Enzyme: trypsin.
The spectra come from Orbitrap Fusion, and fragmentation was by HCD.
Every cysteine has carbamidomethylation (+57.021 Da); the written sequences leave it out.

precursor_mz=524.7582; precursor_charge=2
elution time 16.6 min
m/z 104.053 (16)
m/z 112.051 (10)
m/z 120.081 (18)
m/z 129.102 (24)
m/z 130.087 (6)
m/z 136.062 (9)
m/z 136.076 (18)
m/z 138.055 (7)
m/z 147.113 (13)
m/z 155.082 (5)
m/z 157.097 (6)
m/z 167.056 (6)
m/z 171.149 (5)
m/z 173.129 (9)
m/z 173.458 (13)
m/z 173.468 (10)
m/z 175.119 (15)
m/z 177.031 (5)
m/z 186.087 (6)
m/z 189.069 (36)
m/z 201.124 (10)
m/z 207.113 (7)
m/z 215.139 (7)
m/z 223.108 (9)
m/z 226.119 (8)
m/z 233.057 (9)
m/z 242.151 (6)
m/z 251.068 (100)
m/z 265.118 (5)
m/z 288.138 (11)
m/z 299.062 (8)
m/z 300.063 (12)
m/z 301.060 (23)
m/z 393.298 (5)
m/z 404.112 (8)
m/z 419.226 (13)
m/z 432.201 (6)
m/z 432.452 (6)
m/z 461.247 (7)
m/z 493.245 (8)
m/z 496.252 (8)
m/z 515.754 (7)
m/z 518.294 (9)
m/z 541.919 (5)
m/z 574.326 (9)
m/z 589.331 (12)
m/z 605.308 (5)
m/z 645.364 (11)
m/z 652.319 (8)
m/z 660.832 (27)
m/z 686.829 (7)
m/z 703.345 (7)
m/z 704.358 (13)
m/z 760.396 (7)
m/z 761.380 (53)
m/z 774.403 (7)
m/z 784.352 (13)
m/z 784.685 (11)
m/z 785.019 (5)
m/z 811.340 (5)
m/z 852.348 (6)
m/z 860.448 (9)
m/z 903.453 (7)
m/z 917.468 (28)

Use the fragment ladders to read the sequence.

Charge 2+ and m/z 524.7582 put the neutral mass of the precursor at 1047.502 Da.

Start at 19.018 (water plus a proton) and follow the y series from the C-terminus:
y1 147.113: +128.095 = K
y(n) 419.226: +272.113 = residues not identified by this step
y(n) 518.294: +99.068 = V
y(n) 589.331: +71.037 = A
y(n) 704.358: +115.027 = D
y(n) 761.380: +57.022 = G
y(n) 860.448: +99.068 = V
y(n) 917.468: +57.020 = G
Remaining mass between the last y ion and MH+: 131.04 = M

Start at 1.007 (a proton) and follow the b series from the N-terminus:
b2 189.069: +188.062 = a gap that could be G + M, or S + T
b3 288.138: +99.069 = V

Result: MGVGDAV[272.113 Da]K, incomplete where a mass is shown.

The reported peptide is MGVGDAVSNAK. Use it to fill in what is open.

The gap of 272.113 is SNA, calculated 272.112.
The peptide's calculated mass is 1047.502 Da.

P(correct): 99%
Peak assignments: 104.053 is immonium M, 129.102 is y1-H2O, 130.087 is y1-NH3, 147.113 is y1, 189.069 is b2, 201.124 is y2-NH3, 288.138 is b3, 419.226 is y4, 515.754 is precursor-H2O^2, 518.294 is y5, 589.331 is y6, 704.358 is y7, 761.380 is y8, 860.448 is y9, 917.468 is y10